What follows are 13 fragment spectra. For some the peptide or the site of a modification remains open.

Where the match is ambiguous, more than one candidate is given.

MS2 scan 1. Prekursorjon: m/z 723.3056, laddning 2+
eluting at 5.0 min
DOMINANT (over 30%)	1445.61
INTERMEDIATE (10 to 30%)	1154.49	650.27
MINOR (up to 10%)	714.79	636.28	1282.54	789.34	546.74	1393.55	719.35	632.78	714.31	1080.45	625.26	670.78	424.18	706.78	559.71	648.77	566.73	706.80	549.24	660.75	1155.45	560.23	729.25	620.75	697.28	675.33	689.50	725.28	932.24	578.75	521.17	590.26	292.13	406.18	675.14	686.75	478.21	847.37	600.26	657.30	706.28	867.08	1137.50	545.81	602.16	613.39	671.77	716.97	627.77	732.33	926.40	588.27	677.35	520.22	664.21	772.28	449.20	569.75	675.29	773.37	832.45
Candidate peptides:
* YQGGGGHGGHGGGGYQ 0.99
Bond coverage: 10 of 15; Termini: one end was not made by the enzyme; Order not shown by the fragments: H10-G12, G13-Y15
Peak assignments: 292.13 = b2, 406.18 = b4, 424.18 = y4, 520.22 = b6, 549.24 = y13(2+), 560.23 = b14-17(2+), 650.27 = b15(2+), 675.29 = y7, 697.28 = b8-17, 714.31 = b8, 714.79 = precursor-17(2+), 789.34 = y9, 926.40 = y10, 1080.45 = y13-17, 1154.49 = y14, 1282.54 = y15, 1445.61 = precursor

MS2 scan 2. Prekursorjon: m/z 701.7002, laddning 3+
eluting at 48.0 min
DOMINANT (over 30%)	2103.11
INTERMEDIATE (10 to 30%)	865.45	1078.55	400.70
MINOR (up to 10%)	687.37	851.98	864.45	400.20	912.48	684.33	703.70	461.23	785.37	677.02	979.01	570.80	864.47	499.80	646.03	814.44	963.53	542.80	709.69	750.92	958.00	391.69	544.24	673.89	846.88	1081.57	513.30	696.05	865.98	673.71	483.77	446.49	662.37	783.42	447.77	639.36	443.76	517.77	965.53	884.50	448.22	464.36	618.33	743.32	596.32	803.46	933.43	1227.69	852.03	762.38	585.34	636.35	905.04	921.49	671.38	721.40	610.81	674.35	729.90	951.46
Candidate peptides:
* STK[Carbamidomethyl]DNVPLIDVTQHGFFK 0.50
* [Carbamidomethyl]-STKDNVPLIDVTQHGFFK 0.15
Localization is not certain.
Peak assignments, assuming the first: 391.69 = b7-17(2+), 400.20 = b7(2+), 448.22 = b8-17(2+), 513.30 = b9(2+), 570.80 = b10(2+), 596.32 = y10(2+), 684.33 = b6-18, 750.92 = y13(2+), 864.45 = y7, 865.45 = y15(2+), 912.48 = b8, 958.00 = y16(2+), 979.01 = b17(2+), 1078.55 = y9, 2103.11 = precursor

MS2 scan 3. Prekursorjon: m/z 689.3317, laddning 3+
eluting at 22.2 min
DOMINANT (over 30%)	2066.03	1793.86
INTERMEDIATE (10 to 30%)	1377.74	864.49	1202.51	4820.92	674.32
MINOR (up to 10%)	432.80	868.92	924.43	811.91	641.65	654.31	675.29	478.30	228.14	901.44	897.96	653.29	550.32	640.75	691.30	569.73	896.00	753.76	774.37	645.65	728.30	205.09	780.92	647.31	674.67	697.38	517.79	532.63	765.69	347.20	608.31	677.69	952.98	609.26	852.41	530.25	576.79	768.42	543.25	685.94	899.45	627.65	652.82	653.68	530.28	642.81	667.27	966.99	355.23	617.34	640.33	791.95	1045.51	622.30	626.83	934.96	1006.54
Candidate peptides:
* SK[Carbamidomethyl]GDNDLHYDPYIKDTK 0.20
* [Carbamidomethyl]-SKGDNDLHYDPYIKDTK 0.15
Localization is not certain.
Peak assignments, assuming the first: 617.34 = internal PYIKD, 640.33 = y10(2+), 852.41 = b14(2+), 864.49 = y7, 868.92 = y14(2+), 924.43 = b8, 1202.51 = b10, 1793.86 = y15

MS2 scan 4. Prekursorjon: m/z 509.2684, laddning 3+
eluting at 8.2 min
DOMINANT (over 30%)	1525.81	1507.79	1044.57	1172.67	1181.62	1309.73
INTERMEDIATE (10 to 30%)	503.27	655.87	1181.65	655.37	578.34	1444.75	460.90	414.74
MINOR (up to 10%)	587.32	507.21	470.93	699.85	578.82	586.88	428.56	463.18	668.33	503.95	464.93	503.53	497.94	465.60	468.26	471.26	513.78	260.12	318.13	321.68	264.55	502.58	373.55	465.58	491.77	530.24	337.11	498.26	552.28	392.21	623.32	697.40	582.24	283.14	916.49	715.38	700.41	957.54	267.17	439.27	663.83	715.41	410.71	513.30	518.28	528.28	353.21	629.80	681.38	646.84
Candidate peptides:
* DTHKSEIAH[Carbamidomethyl]RFK 0.65
* DTHKSEIAHRFK[Carbamidomethyl] 0.05
Localization is not certain.
Peak assignments, assuming the first: 470.93 = y11(3+), 503.27 = precursor-18(3+), 513.78 = y8-18(2+), 655.37 = y10(2+), 655.87 = y10(2+) isotope, 715.41 = y5, 957.54 = y7, 1044.57 = y8, 1172.67 = y9, 1309.73 = y10, 1525.81 = precursor

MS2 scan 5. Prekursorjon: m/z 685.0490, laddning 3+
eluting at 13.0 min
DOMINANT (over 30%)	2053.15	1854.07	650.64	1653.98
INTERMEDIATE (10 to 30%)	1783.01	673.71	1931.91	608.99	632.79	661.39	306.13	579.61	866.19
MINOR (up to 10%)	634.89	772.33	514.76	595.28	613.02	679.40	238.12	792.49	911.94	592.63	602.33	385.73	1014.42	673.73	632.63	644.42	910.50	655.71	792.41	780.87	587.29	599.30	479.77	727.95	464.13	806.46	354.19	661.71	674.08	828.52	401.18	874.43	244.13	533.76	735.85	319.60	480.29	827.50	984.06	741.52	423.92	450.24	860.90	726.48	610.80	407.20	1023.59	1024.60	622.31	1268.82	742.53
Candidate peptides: unidentified

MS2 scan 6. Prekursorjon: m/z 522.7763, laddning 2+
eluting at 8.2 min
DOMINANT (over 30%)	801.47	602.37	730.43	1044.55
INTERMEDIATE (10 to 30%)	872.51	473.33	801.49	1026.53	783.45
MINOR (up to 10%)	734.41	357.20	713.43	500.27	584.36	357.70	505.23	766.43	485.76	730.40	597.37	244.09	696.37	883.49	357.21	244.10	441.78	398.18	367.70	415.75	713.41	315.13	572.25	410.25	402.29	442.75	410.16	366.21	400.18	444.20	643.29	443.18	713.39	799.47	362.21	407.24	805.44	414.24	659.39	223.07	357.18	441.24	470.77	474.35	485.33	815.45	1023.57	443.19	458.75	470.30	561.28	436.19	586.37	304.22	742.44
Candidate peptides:
* [Carbamidomethyl]-DAAQEAVKR 0.60
* D[Carbamidomethyl]AAQEAVKR 0.30
Localization is not certain.
Peak assignments, assuming the first: 244.09 = b2, 315.13 = b3, 357.21 = y6-17(2+), 400.18 = internal AAQE, 402.29 = y3, 443.19 = b4, 473.33 = y4, 584.36 = y5-18, 602.37 = y5, 713.41 = y6-17, 730.43 = y6, 801.47 = y7, 872.51 = y8, 1044.55 = precursor

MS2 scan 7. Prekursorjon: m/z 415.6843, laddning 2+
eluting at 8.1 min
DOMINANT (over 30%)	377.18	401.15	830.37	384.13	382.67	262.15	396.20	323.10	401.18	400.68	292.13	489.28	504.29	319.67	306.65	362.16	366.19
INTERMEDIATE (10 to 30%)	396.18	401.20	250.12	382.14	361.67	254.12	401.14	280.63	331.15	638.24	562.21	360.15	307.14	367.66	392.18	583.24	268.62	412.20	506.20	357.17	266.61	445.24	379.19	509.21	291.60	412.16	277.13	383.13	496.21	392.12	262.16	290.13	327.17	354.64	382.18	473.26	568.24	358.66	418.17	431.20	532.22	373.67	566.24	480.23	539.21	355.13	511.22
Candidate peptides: unassigned

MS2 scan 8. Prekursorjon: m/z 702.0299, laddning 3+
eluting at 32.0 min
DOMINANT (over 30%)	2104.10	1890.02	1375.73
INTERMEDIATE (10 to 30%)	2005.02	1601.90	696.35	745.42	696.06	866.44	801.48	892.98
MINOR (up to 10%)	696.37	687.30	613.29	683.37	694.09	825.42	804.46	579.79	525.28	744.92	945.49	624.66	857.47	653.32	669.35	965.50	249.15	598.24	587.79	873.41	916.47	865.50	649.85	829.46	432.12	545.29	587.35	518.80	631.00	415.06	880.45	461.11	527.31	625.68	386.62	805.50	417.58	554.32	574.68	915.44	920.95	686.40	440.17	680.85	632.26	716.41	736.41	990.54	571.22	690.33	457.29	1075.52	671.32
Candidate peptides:
* VDC[Carbamidomethyl]QLLQH[Carbamidomethyl]LHSENKLGR 0.55
* VDC[Carbamidomethyl]QLLQHLH[Carbamidomethyl]SENKLGR 0.20
Localization is not certain.
Peak assignments, assuming the first: 527.31 = y9(2+), 587.35 = y5, 696.35 = precursor-17(3+), 716.41 = y6, 736.41 = y12-17(2+), 744.92 = y12(2+), 865.50 = y14(2+), 880.45 = b14(2+), 945.49 = y15(2+), 965.50 = b16(2+), 1375.73 = y11, 1601.90 = y13, 1890.02 = y15, 2005.02 = y16, 2104.10 = precursor

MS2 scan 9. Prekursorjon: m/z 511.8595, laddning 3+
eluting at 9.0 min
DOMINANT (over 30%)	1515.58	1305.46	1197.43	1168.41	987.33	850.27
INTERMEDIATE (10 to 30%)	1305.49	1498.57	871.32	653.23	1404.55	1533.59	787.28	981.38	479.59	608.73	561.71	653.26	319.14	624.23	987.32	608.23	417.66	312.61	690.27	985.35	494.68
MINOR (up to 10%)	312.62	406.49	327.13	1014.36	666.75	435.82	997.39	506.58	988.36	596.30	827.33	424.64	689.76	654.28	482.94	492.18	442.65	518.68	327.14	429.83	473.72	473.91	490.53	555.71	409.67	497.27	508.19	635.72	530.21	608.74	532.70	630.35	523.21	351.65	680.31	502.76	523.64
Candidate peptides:
* EVHC[Carbamidomethyl]HC[Carbamidomethyl]YGD[Carbamidomethyl]YH 0.70
Peak assignments: 319.14 = y2, 508.19 = b4-18, 530.21 = y4-18, 608.23 = b9(2+), 608.73 = b9(2+) isotope, 653.23 = y9(2+), 689.76 = b10(2+), 871.32 = y6, 1168.41 = y8, 1197.43 = b9-18, 1305.46 = y9, 1404.55 = y10

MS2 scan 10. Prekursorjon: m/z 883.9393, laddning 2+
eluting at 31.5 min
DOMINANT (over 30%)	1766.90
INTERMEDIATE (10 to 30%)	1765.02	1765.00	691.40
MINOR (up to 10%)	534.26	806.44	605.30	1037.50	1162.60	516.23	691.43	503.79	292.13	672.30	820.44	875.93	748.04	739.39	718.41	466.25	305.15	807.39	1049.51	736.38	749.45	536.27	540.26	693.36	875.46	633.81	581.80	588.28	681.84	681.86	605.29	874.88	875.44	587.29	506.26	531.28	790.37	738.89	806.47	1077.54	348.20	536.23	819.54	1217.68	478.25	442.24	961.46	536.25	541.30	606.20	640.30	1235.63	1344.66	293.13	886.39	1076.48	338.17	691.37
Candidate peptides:
* [Carbamidomethyl]-AYIEALNEDPKQYR 0.70
Peak assignments: 292.13 = b2, 466.25 = y3, 516.23 = b4-18, 534.26 = b4, 581.80 = y9(2+), 587.29 = b5-18, 605.29 = b5, 681.84 = y11(2+), 691.40 = y5, 806.44 = y6, 875.44 = precursor-17(2+), 961.46 = b8, 1049.51 = y8, 1076.48 = b9, 1162.60 = y9, 1344.66 = y11-18

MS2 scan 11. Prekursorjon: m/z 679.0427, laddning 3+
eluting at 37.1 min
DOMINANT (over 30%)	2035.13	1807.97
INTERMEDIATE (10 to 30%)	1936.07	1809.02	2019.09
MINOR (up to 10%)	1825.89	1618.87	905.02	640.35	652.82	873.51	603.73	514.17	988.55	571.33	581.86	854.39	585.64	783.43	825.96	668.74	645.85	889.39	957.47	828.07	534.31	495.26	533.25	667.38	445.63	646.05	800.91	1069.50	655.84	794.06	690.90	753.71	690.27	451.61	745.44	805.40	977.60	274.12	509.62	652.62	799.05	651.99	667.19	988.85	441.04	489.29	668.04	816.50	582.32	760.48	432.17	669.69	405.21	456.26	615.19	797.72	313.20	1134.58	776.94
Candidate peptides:
* VKGTVFKTDAN[Deamidated]GALVDISAK 0.60
Peak assignments: 645.85 = b13(2+), 745.44 = y7, 760.48 = b7, 800.91 = b16-17(2+), 816.50 = y8, 873.51 = y9, 988.55 = y10, 1807.97 = y18, 1936.07 = y19, 2035.13 = precursor

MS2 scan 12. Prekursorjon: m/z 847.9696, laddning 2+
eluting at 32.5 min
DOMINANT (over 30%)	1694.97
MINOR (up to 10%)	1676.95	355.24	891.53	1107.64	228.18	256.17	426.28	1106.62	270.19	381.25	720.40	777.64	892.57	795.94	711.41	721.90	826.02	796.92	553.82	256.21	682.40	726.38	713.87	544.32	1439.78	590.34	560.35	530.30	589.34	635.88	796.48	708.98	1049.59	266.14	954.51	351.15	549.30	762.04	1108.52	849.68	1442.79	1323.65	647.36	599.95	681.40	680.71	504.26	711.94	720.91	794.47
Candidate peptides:
* [Carbamidomethyl]-VVVAYGGTPIHQQLR 0.70
Peak assignments: 228.18 = a2, 256.17 = b2, 355.24 = b3, 426.28 = b4, 544.32 = y4, 553.82 = y10(2+), 589.34 = b5, 711.41 = y13-18(2+), 720.40 = y13(2+), 794.47 = y6, 891.53 = y7, 1049.59 = y9, 1106.62 = y10, 1439.78 = y13

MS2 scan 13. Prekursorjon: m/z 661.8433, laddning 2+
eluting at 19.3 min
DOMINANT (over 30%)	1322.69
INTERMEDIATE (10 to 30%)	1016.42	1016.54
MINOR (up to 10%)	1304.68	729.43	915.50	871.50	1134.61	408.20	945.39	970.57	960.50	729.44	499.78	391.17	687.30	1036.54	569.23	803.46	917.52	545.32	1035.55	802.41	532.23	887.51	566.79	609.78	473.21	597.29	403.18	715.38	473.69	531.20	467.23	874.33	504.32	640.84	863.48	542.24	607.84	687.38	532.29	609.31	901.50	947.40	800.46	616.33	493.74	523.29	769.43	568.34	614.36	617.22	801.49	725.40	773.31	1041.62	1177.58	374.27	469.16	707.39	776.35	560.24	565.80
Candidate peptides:
* TSVGDRVSITC[Carbamidomethyl]K 0.75
Peak assignments: 391.17 = y3-17, 408.20 = y3, 687.38 = a7, 707.39 = y6, 715.38 = b7, 802.41 = b8, 863.48 = y7, 915.50 = b9, 960.50 = y8-18, 1016.54 = b10, 1134.61 = y10, 1322.69 = precursor

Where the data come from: Sample origin: Arabidopsis thaliana. Conditions of this sample: material: seedlings; time: 10 days; extract: anti-GFP immunoprecipitation. The digestion used trypsin. Measured on timsTOF Pro (CID).